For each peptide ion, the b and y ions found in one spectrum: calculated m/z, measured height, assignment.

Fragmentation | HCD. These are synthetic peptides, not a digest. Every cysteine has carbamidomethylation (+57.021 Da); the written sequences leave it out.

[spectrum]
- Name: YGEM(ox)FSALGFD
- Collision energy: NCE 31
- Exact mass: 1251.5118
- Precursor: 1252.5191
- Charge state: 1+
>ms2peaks
MZ: 221.09 | h: 12 | label: b2
MZ: 281.11 | h: 9 | label: y2
MZ: 338.13 | h: 10 | label: y3
MZ: 350.13 | h: 62 | label: b3
MZ: 451.22 | h: 15 | label: y4
MZ: 497.17 | h: 100 | label: b4
MZ: 609.29 | h: 11 | label: y6
MZ: 644.24 | h: 36 | label: b5
MZ: 731.27 | h: 24 | label: b6
MZ: 802.31 | h: 49 | label: b7
MZ: 915.39 | h: 22 | label: b8
MZ: 972.41 | h: 12 | label: b9

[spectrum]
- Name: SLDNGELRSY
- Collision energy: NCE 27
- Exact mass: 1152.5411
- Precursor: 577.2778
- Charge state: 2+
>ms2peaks
MZ: 182.08 | h: 4 | label: y1
MZ: 201.12 | h: 33 | label: b2
MZ: 269.11 | h: 7 | label: y2
MZ: 316.15 | h: 13 | label: b3
MZ: 425.21 | h: 14 | label: y3
MZ: 430.19 | h: 2 | label: b4
MZ: 477.22 | h: 2 | label: y8++
MZ: 487.21 | h: 1 | label: b5
MZ: 533.76 | h: 3 | label: y9++
MZ: 538.30 | h: 24 | label: y4
MZ: 667.34 | h: 10 | label: y5
MZ: 724.36 | h: 32 | label: y6
MZ: 838.41 | h: 36 | label: y7
MZ: 885.44 | h: 6 | label: b8
MZ: 953.43 | h: 100 | label: y8
MZ: 972.47 | h: 2 | label: b9

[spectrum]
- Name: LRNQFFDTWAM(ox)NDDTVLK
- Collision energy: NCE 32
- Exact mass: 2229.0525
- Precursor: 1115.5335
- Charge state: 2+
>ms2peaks
MZ: 147.11 | h: 40 | label: y1
MZ: 260.20 | h: 65 | label: y2
MZ: 270.19 | h: 9 | label: b2
MZ: 359.27 | h: 21 | label: y3
MZ: 384.24 | h: 6 | label: b3
MZ: 460.31 | h: 36 | label: y4
MZ: 512.29 | h: 13 | label: b4
MZ: 575.34 | h: 26 | label: y5
MZ: 604.80 | h: 4 | label: b9++
MZ: 640.31 | h: 5 | label: b10++
MZ: 659.36 | h: 23 | label: b5
MZ: 690.37 | h: 10 | label: y6
MZ: 804.41 | h: 9 | label: y7
MZ: 806.43 | h: 31 | label: b6
MZ: 828.37 | h: 3 | label: b13++
MZ: 885.88 | h: 3 | label: b14++
MZ: 921.46 | h: 100 | label: b7
MZ: 936.40 | h: 11 | label: b15++
MZ: 951.45 | h: 5 | label: y8
MZ: 1022.51 | h: 37 | label: b8
MZ: 1208.58 | h: 52 | label: b9
MZ: 1279.62 | h: 49 | label: b10
MZ: 1309.61 | h: 11 | label: y11
MZ: 1424.64 | h: 4 | label: y12
MZ: 1426.66 | h: 13 | label: b11
MZ: 1655.73 | h: 7 | label: b13
MZ: 1770.75 | h: 6 | label: b14

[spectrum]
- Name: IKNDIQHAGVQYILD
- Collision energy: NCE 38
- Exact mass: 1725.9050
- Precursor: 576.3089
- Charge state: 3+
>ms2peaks
MZ: 134.04 | h: 36 | label: y1
MZ: 242.19 | h: 25 | label: b2
MZ: 247.13 | h: 100 | label: y2
MZ: 356.23 | h: 8 | label: b3
MZ: 425.23 | h: 7 | label: b7++
MZ: 460.75 | h: 8 | label: b8++
MZ: 471.26 | h: 14 | label: b4
MZ: 489.26 | h: 36 | label: b9++
MZ: 538.80 | h: 50 | label: b10++
MZ: 584.34 | h: 8 | label: b5
MZ: 602.83 | h: 93 | label: b11++
MZ: 628.84 | h: 2 | label: y11++
MZ: 684.36 | h: 20 | label: b12++
MZ: 712.40 | h: 6 | label: b6
MZ: 807.42 | h: 9 | label: y7
MZ: 849.46 | h: 14 | label: b7
MZ: 920.49 | h: 9 | label: b8
MZ: 977.52 | h: 7 | label: b9
MZ: 1076.58 | h: 21 | label: b10
MZ: 1204.64 | h: 16 | label: b11
MZ: 1367.71 | h: 7 | label: b12

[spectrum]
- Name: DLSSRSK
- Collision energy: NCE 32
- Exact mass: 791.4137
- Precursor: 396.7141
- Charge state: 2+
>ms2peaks
MZ: 147.11 | h: 2 | label: y1
MZ: 229.12 | h: 9 | label: b2
MZ: 234.14 | h: 2 | label: y2
MZ: 282.66 | h: 5 | label: y5++
MZ: 339.20 | h: 7 | label: y6++
MZ: 390.25 | h: 1 | label: y3
MZ: 477.28 | h: 14 | label: y4
MZ: 559.28 | h: 1 | label: b5
MZ: 564.31 | h: 100 | label: y5
MZ: 677.39 | h: 1 | label: y6

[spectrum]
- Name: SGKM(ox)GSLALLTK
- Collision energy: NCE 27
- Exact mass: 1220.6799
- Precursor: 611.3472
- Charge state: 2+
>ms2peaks
MZ: 147.11 | h: 30 | label: y1
MZ: 248.16 | h: 78 | label: y2
MZ: 273.16 | h: 67 | label: b3
MZ: 361.24 | h: 36 | label: y3
MZ: 374.69 | h: 4 | label: b8++
MZ: 420.19 | h: 23 | label: b4
MZ: 431.23 | h: 10 | label: b9++
MZ: 474.33 | h: 18 | label: y4
MZ: 477.21 | h: 4 | label: b5
MZ: 487.77 | h: 8 | label: b10++
MZ: 538.29 | h: 10 | label: b11++
MZ: 539.32 | h: 78 | label: y10++
MZ: 545.37 | h: 19 | label: y5
MZ: 564.24 | h: 8 | label: b6
MZ: 567.83 | h: 33 | label: y11++
MZ: 658.45 | h: 14 | label: y6
MZ: 677.33 | h: 8 | label: b7
MZ: 745.48 | h: 15 | label: y7
MZ: 748.37 | h: 16 | label: b8
MZ: 802.50 | h: 98 | label: y8
MZ: 861.45 | h: 31 | label: b9
MZ: 949.54 | h: 100 | label: y9
MZ: 974.53 | h: 30 | label: b10
MZ: 1075.58 | h: 12 | label: b11

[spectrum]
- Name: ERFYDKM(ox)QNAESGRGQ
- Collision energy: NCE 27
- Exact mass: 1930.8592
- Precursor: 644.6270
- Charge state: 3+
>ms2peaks
MZ: 286.15 | h: 7 | label: b2
MZ: 417.22 | h: 14 | label: y4
MZ: 504.25 | h: 50 | label: y5
MZ: 557.75 | h: 21 | label: b8++
MZ: 596.28 | h: 14 | label: b4
MZ: 611.29 | h: 14 | label: y11++
MZ: 614.77 | h: 14 | label: b9++
MZ: 633.30 | h: 100 | label: y6
MZ: 650.29 | h: 14 | label: b10++
MZ: 704.33 | h: 57 | label: y7
MZ: 711.31 | h: 29 | label: b5
MZ: 818.38 | h: 36 | label: y8
MZ: 839.40 | h: 29 | label: b6
MZ: 946.43 | h: 14 | label: y9

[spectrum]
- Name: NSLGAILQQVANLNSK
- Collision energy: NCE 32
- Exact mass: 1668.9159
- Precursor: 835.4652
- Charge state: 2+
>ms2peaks
MZ: 147.11 | h: 23 | label: y1
MZ: 202.08 | h: 68 | label: b2
MZ: 234.14 | h: 23 | label: y2
MZ: 315.17 | h: 50 | label: b3
MZ: 348.19 | h: 45 | label: y3
MZ: 372.19 | h: 32 | label: b4
MZ: 443.22 | h: 51 | label: b5
MZ: 461.27 | h: 28 | label: y4
MZ: 556.31 | h: 21 | label: b6
MZ: 575.31 | h: 55 | label: y5
MZ: 646.35 | h: 80 | label: y6
MZ: 745.42 | h: 46 | label: y7
MZ: 873.48 | h: 41 | label: y8
MZ: 1001.54 | h: 62 | label: y9
MZ: 1114.62 | h: 100 | label: y10
MZ: 1227.71 | h: 50 | label: y11
MZ: 1298.74 | h: 15 | label: y12
MZ: 1355.76 | h: 56 | label: y13
MZ: 1468.85 | h: 11 | label: y14

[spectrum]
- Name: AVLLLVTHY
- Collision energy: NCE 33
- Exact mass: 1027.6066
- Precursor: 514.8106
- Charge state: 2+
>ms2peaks
MZ: 171.11 | h: 96 | label: b2
MZ: 182.08 | h: 53 | label: y1
MZ: 284.20 | h: 80 | label: b3
MZ: 319.14 | h: 78 | label: y2
MZ: 420.19 | h: 72 | label: y3
MZ: 519.26 | h: 43 | label: y4
MZ: 632.34 | h: 100 | label: y5
MZ: 745.42 | h: 77 | label: y6
MZ: 858.51 | h: 65 | label: y7